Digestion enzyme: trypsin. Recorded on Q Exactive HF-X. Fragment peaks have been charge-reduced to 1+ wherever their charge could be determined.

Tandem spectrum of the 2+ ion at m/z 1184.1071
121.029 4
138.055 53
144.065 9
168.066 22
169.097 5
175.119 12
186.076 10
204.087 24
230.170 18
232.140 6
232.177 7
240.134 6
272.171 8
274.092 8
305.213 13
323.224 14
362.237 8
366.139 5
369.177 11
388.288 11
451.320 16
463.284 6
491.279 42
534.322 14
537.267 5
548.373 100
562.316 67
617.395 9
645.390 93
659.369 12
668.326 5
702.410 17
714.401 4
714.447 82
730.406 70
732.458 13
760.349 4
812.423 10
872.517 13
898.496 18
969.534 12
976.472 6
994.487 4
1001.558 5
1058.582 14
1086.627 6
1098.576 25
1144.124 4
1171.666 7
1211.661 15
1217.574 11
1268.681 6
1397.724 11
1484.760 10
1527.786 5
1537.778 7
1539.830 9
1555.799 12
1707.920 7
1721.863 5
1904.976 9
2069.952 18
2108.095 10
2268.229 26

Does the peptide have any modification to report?
Reportable modification: yes; a TMTpro tag on the N-terminus, phosphorylation on S16 and a TMTpro tag on K18.

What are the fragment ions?
451.320 [y1 +K[TMTpro]], 548.373 [y2 +P], 812.423 [y4 +PS[Phospho]], 362.237 [b1 +[TMTpro]-G], 491.279 [b2 +E], 562.316 [b3 +A], 659.369 [b4 +P], 730.406 [b5 +A], 898.496 [b7 +PA], 969.534 [b8 +A], 1098.576 [b9 +E], 1211.661 [b10 +L], 1268.681 [b11 +G], 1397.724 [b12 +E], 1484.760 [b13 +S], 1555.799 [b14 +A], 617.395 [y3-H3PO4], 714.447 [y4-H3PO4], 872.517 [y6-H3PO4], 1001.558 [y7-H3PO4], 1058.582 [y8-H3PO4], 1171.666 [y9-H3PO4], 1539.830 [y13-H3PO4], 1707.920 [y15-H3PO4], 994.487 [y17-H2O^2], 1537.778 [b14-H2O], 1721.863 [b16-H3PO4], 463.284 [a2], 534.322 [a3], 702.410 [a5], 169.097 [internal AP], 240.134 [internal APA], 369.177 [internal EAPA], 537.267 [internal PAPAAE], 305.213 [whole tag]

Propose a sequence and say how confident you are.
[TMTpro]-GEAPAPAAELGESAPS[Phospho]PK[TMTpro]
Estimated confidence: very strong